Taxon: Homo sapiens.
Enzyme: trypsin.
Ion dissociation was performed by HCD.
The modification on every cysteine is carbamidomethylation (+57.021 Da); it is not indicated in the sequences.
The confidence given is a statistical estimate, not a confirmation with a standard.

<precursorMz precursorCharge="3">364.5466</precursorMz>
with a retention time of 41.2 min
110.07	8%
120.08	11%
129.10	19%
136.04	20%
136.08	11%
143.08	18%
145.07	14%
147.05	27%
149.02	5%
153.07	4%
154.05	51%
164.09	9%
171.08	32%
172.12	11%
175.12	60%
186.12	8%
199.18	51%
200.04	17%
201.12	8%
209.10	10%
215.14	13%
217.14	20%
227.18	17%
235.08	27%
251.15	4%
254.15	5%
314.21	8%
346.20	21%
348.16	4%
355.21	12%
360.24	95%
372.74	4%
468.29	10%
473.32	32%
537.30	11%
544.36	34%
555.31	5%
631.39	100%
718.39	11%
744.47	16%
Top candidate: SM[+15.9949]LLSAIGKR
How sure: 99%
Modifications: oxidation on M2; Chemical formula: C46H86N14O14S; Monoisotopic mass: 1090.6169 Da; Share of listed intensity explained: 59%; Protein match: ATP-binding cassette sub-family F member 2 (ABCF2, Q9UG63); Protein positions: 125-134; Protein's organism: Homo sapiens; Neutral mass: 1090.618 Da; Order not fixed by the main ion series: S1-M2, G8-K9
Ions assigned: y6 631.39 | y3 360.24 | y1 175.12 | internal LL-CO 199.18 | y5 544.36 | b2-CH4SO 171.08 | y4 473.32 | b2 235.08 | internal LL 227.18 | y7 744.47 | internal LLS 314.21 | internal LS 201.12 | internal GK 186.12 | b6-CH4SO 555.31 | b3 348.16 | y7 2+ 372.74